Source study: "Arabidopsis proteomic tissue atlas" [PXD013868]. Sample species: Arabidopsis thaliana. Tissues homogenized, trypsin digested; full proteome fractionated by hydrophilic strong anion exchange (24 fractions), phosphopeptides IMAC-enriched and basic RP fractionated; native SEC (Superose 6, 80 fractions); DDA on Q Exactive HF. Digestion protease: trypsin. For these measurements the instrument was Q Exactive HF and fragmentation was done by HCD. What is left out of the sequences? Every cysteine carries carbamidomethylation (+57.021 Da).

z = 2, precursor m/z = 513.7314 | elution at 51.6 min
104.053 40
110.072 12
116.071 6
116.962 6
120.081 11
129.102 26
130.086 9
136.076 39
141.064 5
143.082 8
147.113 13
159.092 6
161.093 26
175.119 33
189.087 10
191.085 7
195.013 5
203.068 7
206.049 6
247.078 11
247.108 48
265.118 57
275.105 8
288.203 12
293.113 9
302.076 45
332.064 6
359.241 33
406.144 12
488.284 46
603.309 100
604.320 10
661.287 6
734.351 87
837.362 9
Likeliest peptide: EYMDEALR
Confidence in the match: almost certain, 99%
Could also be: none in contention
Modifications: none
Chemical formula: C43H67N11O16S
Monoisotopic mass: 1025.4488 Da
Precursor error: -0.5 ppm
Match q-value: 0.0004
Measured neutral mass: 1025.448 Da
What each peak is: y(1) (175.119) | y(2) (288.203) | y(3) (359.241) | y(4) (488.284) | y(5) (603.309) | y(6) (734.351) | b(2) (293.113) | b(2)-H2O (275.105) | b(3)-H2O (406.144) | a(2) (265.118) | imm M (104.053) | imm Y (136.076)